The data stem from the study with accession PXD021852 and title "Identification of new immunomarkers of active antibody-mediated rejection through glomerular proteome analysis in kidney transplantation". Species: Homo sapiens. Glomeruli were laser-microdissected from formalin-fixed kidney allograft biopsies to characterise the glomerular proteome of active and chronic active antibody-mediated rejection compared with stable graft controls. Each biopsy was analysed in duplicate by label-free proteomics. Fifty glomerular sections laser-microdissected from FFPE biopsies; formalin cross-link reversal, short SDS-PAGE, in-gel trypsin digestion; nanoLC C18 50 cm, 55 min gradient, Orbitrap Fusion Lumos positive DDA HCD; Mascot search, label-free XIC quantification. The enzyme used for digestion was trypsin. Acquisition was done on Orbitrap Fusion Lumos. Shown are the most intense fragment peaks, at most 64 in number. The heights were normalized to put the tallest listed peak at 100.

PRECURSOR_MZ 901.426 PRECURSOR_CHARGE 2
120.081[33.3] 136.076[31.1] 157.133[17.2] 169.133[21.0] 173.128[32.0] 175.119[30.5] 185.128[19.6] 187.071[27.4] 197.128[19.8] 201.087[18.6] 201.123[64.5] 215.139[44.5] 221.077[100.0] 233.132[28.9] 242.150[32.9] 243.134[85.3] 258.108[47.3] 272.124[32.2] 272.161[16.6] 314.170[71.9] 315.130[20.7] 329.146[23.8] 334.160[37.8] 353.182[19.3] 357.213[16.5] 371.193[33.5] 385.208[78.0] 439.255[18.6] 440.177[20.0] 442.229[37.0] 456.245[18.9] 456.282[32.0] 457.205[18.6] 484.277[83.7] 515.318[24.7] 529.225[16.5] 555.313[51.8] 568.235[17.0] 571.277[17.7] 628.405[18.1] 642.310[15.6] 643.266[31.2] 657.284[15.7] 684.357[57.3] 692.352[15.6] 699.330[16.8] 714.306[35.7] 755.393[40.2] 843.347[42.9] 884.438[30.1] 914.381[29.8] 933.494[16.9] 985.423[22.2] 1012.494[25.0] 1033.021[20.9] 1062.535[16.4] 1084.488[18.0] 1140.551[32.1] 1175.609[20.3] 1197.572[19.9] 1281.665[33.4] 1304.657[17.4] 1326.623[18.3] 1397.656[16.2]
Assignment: LEAAVAEAEQQGEAALSD (prob. 0.99)
Mods: none | Formula: C74H120N20O32 | Calculated mass: 1800.8378 Da | Taxon: Homo sapiens | Precursor neutral mass: 1800.837 Da | Residues whose order the peaks leave open: L1-E2, S17-D18
Matched peaks:
- y2, 221.077
- b2, 243.134
- b5, 484.277
- b4, 385.208
- b3, 314.170
- b7, 684.357
- b6, 555.313
- int(GEA), 258.108
- a2, 215.139
- b8, 755.393
- y3, 334.160
- int(EAAV), 371.193
- int(AAV), 242.150
- int(EAA), 272.124
- b11, 1140.551
- a5, 456.282
- b9, 884.438
- b10, 1012.494
- int(AEQ), 329.146
- int(QGE), 315.130
- b12, 1197.572
- int(AEQQ), 457.205
- b13, 1326.623
- int(ALS), 272.161
- a4, 357.213
- b14, 1397.656